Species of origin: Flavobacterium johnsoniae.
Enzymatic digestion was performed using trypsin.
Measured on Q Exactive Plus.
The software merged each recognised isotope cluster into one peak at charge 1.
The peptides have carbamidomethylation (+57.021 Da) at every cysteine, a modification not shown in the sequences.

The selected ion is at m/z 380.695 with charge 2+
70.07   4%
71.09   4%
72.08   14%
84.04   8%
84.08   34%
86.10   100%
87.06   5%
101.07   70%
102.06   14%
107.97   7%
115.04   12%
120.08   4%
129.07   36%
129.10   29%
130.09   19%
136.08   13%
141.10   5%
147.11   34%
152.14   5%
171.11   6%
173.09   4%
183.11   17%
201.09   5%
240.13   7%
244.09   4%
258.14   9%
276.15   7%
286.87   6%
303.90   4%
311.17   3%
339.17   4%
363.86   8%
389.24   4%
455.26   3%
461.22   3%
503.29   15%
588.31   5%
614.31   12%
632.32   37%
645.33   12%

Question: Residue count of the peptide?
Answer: 7 residues in total.

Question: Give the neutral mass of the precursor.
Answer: The value is 759.375 Da, the product of (m/z − 1.00728) and 2.

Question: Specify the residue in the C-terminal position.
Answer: K (lysine).

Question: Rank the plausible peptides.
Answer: GAENLEK
Posterior probability: 99%
Competing matches: none

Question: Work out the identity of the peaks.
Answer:
y1 +K 147.11
y2 +E 276.15
y3 +L 389.24
y4 +N 503.29
y5 +E 632.32
b2 +GA 129.07
y1-H2O 129.10
y1-NH3 130.09
y2-H2O 258.14
y5-H2O 614.31
a2 101.07
int(AE-CO) 173.09
int(AE) 201.09
int(EN) 244.09
imm(E-H2O) 84.04
imm(K-NH3) 84.08
imm(L/I) 86.10
imm(N) 87.06
imm(E) 102.06

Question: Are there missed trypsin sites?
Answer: No site was missed.